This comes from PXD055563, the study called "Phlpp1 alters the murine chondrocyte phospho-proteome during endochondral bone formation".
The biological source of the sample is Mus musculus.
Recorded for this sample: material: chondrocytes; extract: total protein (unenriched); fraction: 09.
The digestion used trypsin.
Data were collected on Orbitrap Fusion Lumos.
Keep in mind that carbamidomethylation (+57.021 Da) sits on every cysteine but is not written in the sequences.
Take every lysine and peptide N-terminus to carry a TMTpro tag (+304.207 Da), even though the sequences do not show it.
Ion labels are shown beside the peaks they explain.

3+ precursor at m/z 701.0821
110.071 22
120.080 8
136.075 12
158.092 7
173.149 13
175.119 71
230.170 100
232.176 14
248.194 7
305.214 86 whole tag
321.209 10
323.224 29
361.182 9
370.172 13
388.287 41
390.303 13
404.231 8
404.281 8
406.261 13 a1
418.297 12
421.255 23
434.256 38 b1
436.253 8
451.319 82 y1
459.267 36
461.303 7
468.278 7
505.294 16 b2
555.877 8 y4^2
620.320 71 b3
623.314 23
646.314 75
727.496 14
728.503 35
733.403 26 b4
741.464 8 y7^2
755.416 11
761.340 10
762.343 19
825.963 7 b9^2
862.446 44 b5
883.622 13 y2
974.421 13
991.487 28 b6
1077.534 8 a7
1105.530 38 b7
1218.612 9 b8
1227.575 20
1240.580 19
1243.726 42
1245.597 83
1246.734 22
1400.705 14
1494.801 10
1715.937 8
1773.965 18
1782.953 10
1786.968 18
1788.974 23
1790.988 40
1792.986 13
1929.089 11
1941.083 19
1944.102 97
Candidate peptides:
#1 EADLEENIKK, 0.99
Mods: only the fixed ones; Molecular formula: C74[13C]21H160N16[15N]6O29; Calculated monoisotopic mass: 2100.2248 Da; Error: -0.2 ppm; Bond coverage: 9 of 9; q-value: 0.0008; Precursor neutral mass: 2100.224 Da; Cleavage: one end was not made by the enzyme; Order not shown by the fragments: none